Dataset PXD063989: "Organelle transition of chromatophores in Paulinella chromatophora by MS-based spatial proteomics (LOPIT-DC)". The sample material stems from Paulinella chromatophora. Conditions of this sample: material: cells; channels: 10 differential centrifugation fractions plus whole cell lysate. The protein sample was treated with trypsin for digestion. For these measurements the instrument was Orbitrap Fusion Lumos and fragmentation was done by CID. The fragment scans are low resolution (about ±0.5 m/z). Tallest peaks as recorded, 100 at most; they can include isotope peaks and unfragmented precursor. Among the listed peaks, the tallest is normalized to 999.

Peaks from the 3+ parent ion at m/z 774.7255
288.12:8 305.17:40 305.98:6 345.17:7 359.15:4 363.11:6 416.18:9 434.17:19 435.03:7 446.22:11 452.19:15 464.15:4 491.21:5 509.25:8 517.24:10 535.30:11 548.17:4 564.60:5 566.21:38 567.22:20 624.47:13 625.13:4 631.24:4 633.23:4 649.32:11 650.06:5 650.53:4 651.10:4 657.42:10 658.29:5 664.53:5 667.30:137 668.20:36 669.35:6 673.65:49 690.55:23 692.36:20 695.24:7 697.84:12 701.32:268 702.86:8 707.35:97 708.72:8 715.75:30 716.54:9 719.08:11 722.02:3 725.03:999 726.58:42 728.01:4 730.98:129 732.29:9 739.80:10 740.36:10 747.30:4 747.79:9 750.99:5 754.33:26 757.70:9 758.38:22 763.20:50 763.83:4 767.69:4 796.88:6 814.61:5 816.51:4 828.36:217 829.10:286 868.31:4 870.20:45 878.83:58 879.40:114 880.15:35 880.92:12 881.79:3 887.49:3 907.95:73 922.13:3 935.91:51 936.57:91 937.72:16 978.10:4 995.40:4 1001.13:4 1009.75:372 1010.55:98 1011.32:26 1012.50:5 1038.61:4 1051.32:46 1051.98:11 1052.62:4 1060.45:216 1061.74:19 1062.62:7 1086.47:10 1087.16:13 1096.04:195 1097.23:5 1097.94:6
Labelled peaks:
  305.17 y3
  566.21 y6
  667.30 y7
  668.20 y7 M+1
  690.55 b10++
  754.33 b5
  828.36 b12++
  870.20 b13-H2O++
  879.40 b13++
  935.91 b15++
  1009.75 b16++
  1060.45 b17++
  1096.04 b18++
Interpretation: (+229.16)-ELGQPIIM(+15.99)HDYITGGFTAN
Conf.: 98%
Modifications: a TMT 6/10/11-plex tag on the N-terminus and oxidation on M8; Monoisotopic mass: 2321.1565 Da; Intensity explained: 34%; From protein: Ribulose bisphosphate carboxylase large chain (rbcL, A5CKB9); Position in protein: 251-269; Precursor neutral mass: 2321.155 Da; Termini: one end was not made by the enzyme